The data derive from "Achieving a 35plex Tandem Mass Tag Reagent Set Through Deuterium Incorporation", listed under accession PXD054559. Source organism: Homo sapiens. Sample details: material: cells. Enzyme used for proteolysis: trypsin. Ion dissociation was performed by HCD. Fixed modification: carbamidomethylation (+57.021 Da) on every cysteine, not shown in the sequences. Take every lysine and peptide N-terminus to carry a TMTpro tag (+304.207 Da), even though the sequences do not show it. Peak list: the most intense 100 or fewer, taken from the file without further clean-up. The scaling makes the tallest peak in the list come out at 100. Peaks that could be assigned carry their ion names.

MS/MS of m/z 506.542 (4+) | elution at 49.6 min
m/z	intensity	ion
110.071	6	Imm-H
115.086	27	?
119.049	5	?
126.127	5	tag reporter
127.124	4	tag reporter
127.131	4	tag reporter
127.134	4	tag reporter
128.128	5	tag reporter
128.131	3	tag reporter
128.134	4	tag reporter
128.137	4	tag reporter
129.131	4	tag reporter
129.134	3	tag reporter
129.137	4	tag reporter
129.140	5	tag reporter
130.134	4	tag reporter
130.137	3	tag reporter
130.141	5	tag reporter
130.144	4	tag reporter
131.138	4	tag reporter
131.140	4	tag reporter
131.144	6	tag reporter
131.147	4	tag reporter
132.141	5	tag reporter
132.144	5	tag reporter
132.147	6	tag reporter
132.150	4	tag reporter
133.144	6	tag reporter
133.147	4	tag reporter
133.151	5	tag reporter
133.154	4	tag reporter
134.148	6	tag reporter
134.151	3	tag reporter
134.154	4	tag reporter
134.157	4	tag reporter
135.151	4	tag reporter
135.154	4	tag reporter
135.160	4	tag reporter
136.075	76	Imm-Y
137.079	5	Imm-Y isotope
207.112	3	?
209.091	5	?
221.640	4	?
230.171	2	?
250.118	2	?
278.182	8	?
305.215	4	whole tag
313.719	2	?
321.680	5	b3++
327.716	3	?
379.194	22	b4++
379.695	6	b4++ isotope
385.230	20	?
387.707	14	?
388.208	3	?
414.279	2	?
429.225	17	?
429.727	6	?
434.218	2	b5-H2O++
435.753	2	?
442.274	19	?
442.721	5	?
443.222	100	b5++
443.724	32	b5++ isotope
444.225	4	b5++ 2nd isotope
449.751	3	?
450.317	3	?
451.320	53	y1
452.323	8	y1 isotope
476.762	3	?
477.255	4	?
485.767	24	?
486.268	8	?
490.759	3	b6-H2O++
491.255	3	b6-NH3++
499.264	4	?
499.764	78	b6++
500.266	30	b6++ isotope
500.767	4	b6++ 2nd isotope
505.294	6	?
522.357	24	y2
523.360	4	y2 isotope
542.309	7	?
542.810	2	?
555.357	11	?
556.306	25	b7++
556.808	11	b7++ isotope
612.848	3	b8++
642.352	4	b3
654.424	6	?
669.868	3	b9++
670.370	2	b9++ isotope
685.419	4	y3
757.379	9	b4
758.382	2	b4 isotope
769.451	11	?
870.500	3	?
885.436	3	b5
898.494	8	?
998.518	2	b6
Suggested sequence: AEHDQLLLNYAK
Est. probability: 0.99
Calculated monoisotopic mass: 2022.1395 Da | Share of listed intensity explained: 73% | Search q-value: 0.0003 | Source protein: Lamin-B1 (LMNB1, P20700) | Position in protein: 112-123 | Organism: Homo sapiens